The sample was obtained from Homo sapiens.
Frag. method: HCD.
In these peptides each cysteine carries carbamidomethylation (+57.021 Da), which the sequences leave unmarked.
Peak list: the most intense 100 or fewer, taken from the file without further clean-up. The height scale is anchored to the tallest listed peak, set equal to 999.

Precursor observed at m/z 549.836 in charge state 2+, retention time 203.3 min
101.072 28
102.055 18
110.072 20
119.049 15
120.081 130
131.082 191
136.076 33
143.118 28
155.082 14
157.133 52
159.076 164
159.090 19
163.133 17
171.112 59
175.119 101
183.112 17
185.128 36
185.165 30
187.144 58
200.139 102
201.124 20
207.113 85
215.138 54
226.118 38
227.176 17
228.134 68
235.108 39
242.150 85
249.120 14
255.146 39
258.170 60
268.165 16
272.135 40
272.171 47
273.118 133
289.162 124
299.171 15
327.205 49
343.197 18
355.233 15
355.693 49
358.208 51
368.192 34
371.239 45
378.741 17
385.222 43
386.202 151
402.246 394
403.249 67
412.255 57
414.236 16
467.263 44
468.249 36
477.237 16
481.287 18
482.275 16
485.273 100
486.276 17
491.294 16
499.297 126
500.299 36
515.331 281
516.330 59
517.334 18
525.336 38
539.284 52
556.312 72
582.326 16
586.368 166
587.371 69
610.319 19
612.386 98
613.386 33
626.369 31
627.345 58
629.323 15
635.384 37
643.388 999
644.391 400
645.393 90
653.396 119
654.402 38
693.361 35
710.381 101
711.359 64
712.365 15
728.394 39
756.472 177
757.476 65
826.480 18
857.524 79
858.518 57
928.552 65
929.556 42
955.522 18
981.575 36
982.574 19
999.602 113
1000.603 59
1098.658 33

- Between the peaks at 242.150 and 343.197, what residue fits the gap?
  The gap comes to 101.047. The residue that fits is threonine (T), residue mass 101.048.

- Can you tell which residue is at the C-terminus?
  Arginine (R).

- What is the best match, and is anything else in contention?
  VAATLGAILNR
How sure: near certain, 99%

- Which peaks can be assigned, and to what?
  y6 = 643.388 | y6 M+1 = 644.391 | y3 = 402.246 | y4 = 515.331 | y7 = 756.472 | y5 = 586.368 | y2 = 289.162 | y10 = 999.602 | int(LN-CO) = 200.139 | y1 = 175.119 | y6 M+2 = 645.393 | b3 = 242.150 | y8 = 857.524 | y5 M+1 = 587.371 | int(LN) = 228.134 | y3 M+1 = 403.249 | y7 M+1 = 757.476 | y9 = 928.552 | b2 = 171.112 | y10 M+1 = 1000.603 | y4 M+1 = 516.330 | int(TL-CO) = 187.144 | int(AILN) = 412.255 | int(TL) = 215.138 | int(AI-CO) = 157.133 | y3-NH3 = 385.222 | y9 M+1 = 929.556 | y2-NH3 = 272.135 | int(AI) = 185.128 | p = 1098.658 | a2 = 143.118 | b4 = 343.197 | y4 M+2 = 517.334 | y7(2+) = 378.741 | int(IL) = 227.176 | y10-H2O(2+) = 491.294 | int(LGAI) = 355.233

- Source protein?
  Hexokinase-1 (HK1, P19367), residues 386 to 396.

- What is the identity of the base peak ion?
  Assignment for m/z 643.388: y6, i.e. the last 6 residues (GAILNR), charge 1+.

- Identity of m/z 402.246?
  m/z 402.246 represents y3, namely the last 3 residues (LNR), charge 1+.